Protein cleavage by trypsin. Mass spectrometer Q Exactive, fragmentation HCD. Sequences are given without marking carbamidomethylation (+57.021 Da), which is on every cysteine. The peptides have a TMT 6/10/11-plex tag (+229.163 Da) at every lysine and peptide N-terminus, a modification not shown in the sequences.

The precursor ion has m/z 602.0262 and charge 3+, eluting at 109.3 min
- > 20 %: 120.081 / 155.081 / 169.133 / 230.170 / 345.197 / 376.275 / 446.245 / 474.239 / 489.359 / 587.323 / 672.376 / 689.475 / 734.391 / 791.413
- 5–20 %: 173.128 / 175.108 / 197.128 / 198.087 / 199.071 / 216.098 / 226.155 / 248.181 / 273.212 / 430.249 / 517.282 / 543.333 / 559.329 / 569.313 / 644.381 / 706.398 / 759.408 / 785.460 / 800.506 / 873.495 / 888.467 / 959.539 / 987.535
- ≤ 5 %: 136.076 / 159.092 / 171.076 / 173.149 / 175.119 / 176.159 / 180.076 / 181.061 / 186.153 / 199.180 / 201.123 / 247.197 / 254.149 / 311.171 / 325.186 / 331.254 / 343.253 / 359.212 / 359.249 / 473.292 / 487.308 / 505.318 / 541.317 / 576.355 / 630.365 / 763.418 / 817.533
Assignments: 376.275 [y1]; 489.359 [y2]; 689.475 [y4]; 817.533 [y5]; 345.197 [b1]; 474.239 [b2]; 587.323 [b3]; 734.391 [b4]; 791.413 [b5]; 888.467 [b6]; 987.535 [b7]; 359.249 [y1-NH3]; 800.506 [y5-NH3]; 569.313 [b3-H2O]; 446.245 [a2]; 559.329 [a3]; 706.398 [a4]; 763.418 [a5]; 959.539 [a7]; 155.081 [int(GP)]; 169.133 [int(PV-CO)]; 173.128 [int(SI-CO)]; 197.128 [int(PV)]; 198.087 [int(QS-H2O)]; 201.123 [int(SI)]; 216.098 [int(QS)]; 254.149 [int(GPV)]; 325.186 [int(PVQ)]; 120.081 [Imm-F]; 230.170 [whole tag]
Top candidate: DEIFGPVQSILK 99%
Chemical formula: C78[13C]8H140N16[15N]2O23; Theoretical neutral mass: 1803.0548 Da; Intensity explained: 80%; Bond coverage: 10 of 11; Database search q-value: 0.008; Measured neutral mass: 1803.057 Da; Cleavage: one end was not made by the enzyme